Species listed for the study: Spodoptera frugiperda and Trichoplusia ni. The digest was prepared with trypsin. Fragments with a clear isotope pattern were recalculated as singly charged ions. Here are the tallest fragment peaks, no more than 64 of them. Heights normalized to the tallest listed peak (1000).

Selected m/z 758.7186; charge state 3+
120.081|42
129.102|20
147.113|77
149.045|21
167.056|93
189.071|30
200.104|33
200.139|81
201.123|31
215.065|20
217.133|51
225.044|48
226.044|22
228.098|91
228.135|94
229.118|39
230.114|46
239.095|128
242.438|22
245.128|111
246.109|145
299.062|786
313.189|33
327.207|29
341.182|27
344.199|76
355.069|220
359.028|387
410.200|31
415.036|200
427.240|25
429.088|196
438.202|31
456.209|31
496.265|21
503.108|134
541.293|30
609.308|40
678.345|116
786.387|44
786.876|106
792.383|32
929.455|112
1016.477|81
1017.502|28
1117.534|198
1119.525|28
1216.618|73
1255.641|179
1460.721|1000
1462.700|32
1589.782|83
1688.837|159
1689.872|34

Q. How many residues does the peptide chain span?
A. Residues: 21.

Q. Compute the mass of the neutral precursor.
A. Mass (neutral) 2273.134 Da, computed as (m/z − 1.00728) × 3.

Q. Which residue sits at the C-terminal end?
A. Lysine (K)

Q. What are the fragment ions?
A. 120.081 Imm-F; 129.102 y1-H2O; 147.113 y1; 200.139 y2-H2O; 201.123 y2-NH3; 217.133 int(PF-CO); 228.098 b3-H2O; 228.135 int(LN); 229.118 int(VE); 245.128 int(PF); 246.109 b3; 327.207 int(NLV); 341.182 b4-H2O; 344.199 int(PFV); 456.209 b5-NH3; 678.345 y6; 786.387 y14-H2O++; 786.876 y14-NH3++; 792.383 y7; 929.455 y8; 1016.477 y9; 1117.534 y10; 1216.618 y11; 1460.721 y13; 1589.782 y14; 1688.837 y15

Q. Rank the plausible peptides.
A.
- SGTLNLVEPFVTSHNPSEFAK (confident)

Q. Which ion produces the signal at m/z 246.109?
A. The ion observed at m/z 246.109 is b3. It represents the first 3 residues (SGT), charge 1+.

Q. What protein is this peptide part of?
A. ADP-ribosyl cyclase/cyclic ADP-ribose hydrolase (LOC113505767, A0A7E5WU66, Trichoplusia ni), residues 759 to 779.